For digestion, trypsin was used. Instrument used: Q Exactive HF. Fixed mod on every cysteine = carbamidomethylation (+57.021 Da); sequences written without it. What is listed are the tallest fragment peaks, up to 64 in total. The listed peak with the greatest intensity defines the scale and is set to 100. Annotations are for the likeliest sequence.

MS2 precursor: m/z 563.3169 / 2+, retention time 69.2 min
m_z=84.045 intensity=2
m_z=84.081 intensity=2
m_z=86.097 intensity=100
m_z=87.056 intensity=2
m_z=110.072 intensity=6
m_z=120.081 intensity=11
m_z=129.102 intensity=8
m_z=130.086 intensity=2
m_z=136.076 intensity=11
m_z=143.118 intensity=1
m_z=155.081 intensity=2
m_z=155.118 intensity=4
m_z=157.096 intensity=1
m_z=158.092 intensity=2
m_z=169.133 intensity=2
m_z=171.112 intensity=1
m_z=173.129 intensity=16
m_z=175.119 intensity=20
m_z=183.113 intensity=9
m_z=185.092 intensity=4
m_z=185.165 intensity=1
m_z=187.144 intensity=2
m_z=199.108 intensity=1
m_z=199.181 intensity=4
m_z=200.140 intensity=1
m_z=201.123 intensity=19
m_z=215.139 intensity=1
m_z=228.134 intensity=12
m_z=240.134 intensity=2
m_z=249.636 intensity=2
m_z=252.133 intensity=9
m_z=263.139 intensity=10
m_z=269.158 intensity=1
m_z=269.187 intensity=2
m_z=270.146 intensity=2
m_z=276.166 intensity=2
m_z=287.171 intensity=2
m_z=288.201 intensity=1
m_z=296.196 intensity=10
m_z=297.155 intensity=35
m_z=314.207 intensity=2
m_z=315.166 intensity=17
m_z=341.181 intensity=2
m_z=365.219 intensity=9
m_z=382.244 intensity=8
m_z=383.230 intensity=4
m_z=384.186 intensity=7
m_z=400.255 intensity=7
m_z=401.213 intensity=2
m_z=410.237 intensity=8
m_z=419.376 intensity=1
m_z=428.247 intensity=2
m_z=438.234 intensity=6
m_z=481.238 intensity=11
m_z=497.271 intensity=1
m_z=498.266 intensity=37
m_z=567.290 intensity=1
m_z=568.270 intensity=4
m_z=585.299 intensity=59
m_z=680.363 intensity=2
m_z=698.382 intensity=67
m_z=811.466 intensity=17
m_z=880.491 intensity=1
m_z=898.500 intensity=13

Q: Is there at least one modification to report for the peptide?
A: Nope.

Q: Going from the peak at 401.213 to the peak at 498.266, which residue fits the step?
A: A gap of 97.053 fits proline (P), residue mass 97.053.

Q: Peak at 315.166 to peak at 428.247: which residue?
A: The distance between the peaks is 113.081, which fits the residue mass of leucine or isoleucine (L/I), 113.084.

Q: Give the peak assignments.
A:
175.119 → y1 +R
401.213 → y3 +PE
498.266 → y4 +P
585.299 → y5 +S
698.382 → y6 +I
811.466 → y7 +I
898.500 → y8 +S
228.134 → b3 +GGL
315.166 → b4 +S
428.247 → b5 +I
158.092 → y1-NH3
384.186 → y3-NH3
481.238 → y4-NH3
567.290 → y5-H2O
568.270 → y5-NH3
341.181 → y6-NH3 2+
880.491 → y8-H2O
297.155 → b4-H2O
410.237 → b5-H2O
87.056 → a2
200.140 → a3
287.171 → a4
400.255 → a5
143.118 → internal GL-CO
157.096 → internal SP-CO
171.112 → internal GL
173.129 → internal LS-CO
183.113 → internal LS-H2O
185.092 → internal SP
201.123 → internal LS
296.196 → internal LSI-H2O
314.207 → internal LSI
84.045 → imm(E-H2O)
86.097 → imm(L/I)

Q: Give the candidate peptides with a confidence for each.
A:
#1 GGLSIISPPER - high

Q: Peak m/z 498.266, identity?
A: m/z: 498.266 | Ion: y4 | Description: the last 4 residues (PPER), charge 1+